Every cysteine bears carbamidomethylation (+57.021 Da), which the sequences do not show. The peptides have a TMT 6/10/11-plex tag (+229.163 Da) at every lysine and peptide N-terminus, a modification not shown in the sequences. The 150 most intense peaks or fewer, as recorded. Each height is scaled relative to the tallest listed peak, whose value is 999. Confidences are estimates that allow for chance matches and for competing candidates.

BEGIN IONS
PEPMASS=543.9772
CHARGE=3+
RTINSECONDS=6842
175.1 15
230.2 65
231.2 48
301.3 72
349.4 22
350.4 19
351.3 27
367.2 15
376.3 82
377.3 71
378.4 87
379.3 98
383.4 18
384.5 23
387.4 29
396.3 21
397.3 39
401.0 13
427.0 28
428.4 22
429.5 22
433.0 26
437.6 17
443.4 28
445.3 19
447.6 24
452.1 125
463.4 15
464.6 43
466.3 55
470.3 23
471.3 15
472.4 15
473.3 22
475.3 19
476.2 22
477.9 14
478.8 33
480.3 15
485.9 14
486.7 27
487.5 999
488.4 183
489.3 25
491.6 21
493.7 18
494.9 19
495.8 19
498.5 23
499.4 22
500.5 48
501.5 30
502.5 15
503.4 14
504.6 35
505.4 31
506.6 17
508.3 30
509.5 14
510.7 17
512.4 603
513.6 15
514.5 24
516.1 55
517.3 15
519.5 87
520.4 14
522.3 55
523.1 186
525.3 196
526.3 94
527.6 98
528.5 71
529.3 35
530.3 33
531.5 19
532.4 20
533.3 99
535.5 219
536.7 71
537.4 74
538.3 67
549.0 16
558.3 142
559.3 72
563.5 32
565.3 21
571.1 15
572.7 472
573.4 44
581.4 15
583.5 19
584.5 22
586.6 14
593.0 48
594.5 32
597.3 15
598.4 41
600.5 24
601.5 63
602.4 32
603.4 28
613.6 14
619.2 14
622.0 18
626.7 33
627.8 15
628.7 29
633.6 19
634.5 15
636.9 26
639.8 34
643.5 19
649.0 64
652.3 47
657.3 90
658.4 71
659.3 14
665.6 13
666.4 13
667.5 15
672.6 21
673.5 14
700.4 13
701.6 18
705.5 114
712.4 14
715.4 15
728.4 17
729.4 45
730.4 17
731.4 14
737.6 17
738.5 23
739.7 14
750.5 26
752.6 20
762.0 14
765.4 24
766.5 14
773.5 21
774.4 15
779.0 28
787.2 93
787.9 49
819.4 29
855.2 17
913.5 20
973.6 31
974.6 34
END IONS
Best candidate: VVPTFEAVAPQSR, probability 0.90
Matched intensity: 27% | Cleavages seen: 7 of 12 | Protein: HAUS augmin-like complex subunit 5 (HAUS5, O94927) | Location: 429-441 | Organism: Homo sapiens | Neutral mass: 1628.910 Da | Order not shown by the fragments: V1-V2, T4-F5, P10-R13
Peak assignments: 487.5 = b7++, 572.7 = b9++, 525.3 = b3, 558.3 = y5, 452.1 = b6++, 657.3 = y6, 973.6 = b7, 428.4 = b2, 773.5 = b5

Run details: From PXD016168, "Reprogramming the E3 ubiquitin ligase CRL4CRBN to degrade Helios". Biological source: Homo sapiens. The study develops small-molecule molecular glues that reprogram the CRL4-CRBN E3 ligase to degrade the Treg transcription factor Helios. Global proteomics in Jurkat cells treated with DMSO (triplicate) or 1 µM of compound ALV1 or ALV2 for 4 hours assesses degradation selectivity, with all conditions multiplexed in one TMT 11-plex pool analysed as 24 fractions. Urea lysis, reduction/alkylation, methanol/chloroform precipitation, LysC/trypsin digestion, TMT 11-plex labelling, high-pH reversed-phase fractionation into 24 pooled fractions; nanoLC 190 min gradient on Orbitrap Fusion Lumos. Sample conditions: run type: fraction series; strain: Jurkat; material: cells; health: T-cell acute lymphoblastic leukemia cell line; time: 4 hours; tmt channels: vehicle (DMSO) x3, ALV1 1 µM, ALV2 1 µM; fraction: 14. The protease used was trypsin. Acquisition details: instrument Orbitrap Fusion Lumos, fragmentation CID. Low-resolution MS/MS; allow 0.5 m/z on fragment masses.